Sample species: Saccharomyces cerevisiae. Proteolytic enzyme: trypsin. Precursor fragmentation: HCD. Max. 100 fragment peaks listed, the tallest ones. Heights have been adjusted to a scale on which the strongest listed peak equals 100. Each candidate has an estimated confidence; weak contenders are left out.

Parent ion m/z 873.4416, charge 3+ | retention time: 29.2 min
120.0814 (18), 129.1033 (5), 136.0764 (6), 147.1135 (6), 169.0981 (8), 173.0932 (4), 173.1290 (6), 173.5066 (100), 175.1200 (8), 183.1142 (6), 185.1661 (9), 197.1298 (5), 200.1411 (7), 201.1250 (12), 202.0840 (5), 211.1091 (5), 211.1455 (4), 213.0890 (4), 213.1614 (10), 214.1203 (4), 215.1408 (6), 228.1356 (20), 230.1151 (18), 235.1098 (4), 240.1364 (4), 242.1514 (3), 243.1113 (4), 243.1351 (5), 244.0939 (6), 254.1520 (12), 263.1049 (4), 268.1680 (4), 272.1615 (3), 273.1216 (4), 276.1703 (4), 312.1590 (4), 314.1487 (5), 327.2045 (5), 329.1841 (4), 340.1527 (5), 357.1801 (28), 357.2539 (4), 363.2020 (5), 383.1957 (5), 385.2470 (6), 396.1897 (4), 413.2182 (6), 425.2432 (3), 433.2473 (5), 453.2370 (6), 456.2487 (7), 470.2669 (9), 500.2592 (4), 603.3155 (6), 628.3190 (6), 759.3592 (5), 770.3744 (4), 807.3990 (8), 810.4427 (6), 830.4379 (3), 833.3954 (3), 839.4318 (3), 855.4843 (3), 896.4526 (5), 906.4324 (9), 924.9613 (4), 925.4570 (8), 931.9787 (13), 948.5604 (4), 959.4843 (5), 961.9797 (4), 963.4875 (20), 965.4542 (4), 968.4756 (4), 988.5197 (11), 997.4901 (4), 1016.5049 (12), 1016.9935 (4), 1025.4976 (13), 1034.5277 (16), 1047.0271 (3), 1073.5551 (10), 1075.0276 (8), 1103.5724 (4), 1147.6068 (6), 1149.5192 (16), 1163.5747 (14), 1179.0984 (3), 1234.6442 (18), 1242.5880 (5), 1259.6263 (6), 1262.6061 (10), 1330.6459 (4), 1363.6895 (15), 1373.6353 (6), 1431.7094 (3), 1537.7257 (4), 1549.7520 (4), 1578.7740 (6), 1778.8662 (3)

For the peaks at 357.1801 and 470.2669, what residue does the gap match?
The distance between the peaks is 113.0868, which fits the residue mass of leucine or isoleucine (L/I), 113.0841.

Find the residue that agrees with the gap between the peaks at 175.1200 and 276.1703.
Difference 101.0503, in line with threonine (T) (residue mass 101.0477).

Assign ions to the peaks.
175.1200 y1 +R | 276.1703 y2 +T | 363.2020 y3 +S | 500.2592 y4 +H | 628.3190 y5 +Q | 759.3592 y6 +M | 906.4324 y7 +F | 1149.5192 y9 +NE | 1262.6061 y10 +I | 1549.7520 y13 +STV | 924.9613 y16(2+) +ALD | 968.4756 y17(2+) +S | 1025.4976 y18(2+) +N | 1075.0276 y19(2+) +V | 228.1356 b2 +LN | 357.1801 b3 +E | 470.2669 b4 +L | 1016.9935 y18-17(2+) | 211.1091 b2-17 | 340.1527 b3-17 | 453.2370 b4-17 | 1163.5747 b21-17(2+) | 200.1411 a2 | 329.1841 a3 | 254.1520 SAL-18 internal | 272.1615 SAL internal | 273.1216 NSA internal | 327.2045 LVN internal | 456.2487 NELV internal | 120.0814 immonium F | 925.4570 y16(2+)+i

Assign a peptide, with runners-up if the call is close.
1) LNELVNSALDSTVINEFMQHSTR, probability 99%
Probable co-eluting peptide: AGANVIVAGTSVFTAADPHDVISFMK (3+), giving 147.1135 y1 | 314.1487 b4 | 413.2182 b5 | 1073.5551 y9 | 1259.6263 y11 | 1431.7094 y13 | 1578.7740 y14